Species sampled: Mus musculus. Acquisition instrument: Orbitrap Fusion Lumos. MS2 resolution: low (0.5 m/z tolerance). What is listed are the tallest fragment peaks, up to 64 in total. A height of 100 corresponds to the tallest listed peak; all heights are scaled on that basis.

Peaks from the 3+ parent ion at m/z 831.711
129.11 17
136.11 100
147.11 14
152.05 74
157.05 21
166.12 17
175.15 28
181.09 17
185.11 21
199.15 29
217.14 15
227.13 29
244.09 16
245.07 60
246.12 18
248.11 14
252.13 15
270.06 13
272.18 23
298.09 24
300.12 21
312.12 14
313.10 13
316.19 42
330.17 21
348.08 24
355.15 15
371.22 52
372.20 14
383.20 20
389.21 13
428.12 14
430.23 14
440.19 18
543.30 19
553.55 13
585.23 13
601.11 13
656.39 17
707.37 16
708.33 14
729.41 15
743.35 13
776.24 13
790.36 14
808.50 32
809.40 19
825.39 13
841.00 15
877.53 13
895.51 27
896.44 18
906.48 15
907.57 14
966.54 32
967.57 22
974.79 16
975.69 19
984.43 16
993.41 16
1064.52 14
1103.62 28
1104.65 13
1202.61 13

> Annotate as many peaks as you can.
y1 (175.15); a2 (217.14); b2 (245.07); b3-H2O (298.09); b3 (316.19); y3 (371.22); y3 13C (372.20); y4-H3PO4 (440.19); y8-H3PO4 (808.50); y7 (809.40); y9-H3PO4 (895.51); y9-H3PO4 13C (896.44); y8 (906.48); y10-H3PO4 (966.54); y10-H3PO4 13C (967.57); y19++ (975.69); y9 (993.41); y10 (1064.52); y11-H3PO4 (1103.62); y11-H3PO4 13C (1104.65)

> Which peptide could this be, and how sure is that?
{"EDALDDSVSSSSVHASPLASS[+79.9663]PVR": 0.90, "EDALDDSVSSSSVHASPLAS[+79.9663]SPVR": 0.05}

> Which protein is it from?
E3 SUMO-protein ligase RanBP2 (Ranbp2, Q9ERU9), residues 2068 to 2091.

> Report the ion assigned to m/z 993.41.
At m/z 993.41: y9, corresponding to the last 9 residues (SPLASSPVR), charge 1+.

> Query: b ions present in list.
b2 and b3.

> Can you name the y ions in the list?
y1, y3, y7, y8, y9, y10 and y19.